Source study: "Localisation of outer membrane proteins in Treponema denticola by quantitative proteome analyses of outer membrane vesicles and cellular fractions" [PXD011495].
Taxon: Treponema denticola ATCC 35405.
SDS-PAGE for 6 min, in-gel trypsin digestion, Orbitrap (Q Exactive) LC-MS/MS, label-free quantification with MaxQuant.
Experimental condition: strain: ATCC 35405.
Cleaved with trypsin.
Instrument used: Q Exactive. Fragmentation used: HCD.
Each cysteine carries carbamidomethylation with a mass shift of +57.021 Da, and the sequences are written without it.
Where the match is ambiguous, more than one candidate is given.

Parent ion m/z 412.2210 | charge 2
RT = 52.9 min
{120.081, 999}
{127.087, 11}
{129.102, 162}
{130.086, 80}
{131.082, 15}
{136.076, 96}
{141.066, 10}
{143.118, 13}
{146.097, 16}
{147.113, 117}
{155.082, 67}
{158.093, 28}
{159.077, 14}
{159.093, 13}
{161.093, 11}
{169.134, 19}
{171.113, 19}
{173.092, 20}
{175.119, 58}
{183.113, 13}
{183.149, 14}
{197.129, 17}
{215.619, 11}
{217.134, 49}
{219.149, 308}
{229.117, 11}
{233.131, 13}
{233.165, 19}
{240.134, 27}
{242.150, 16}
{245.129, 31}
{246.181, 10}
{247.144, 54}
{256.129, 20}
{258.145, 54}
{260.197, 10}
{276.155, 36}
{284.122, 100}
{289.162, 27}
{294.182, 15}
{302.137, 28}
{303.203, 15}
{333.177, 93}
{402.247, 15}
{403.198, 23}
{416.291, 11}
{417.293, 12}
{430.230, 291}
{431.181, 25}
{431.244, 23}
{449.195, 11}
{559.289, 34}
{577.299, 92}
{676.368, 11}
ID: FVFPGEK - confident
Mods: none
Calculated monoisotopic mass: 822.4276 Da
Bonds covered: 6 of 6
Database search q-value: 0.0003
From protein: FecR protein domain-containing protein (TDE_1985, Q73L80)
Neutral mass: 822.427 Da
Peak identities: 120.081 imm F; 127.087 int PG-CO; 129.102 y1-H2O+; 130.086 y1-NH3+; 147.113 y1+; 155.082 int PG; 215.619 y4++; 217.134 int FP-CO; 219.149 a2+; 245.129 int FP; 247.144 b2+; 258.145 y2-H2O+; 276.155 y2+; 284.122 int PGE; 333.177 y3+; 430.230 y4+; 559.289 y5-H2O+; 577.299 y5+; 676.368 y6+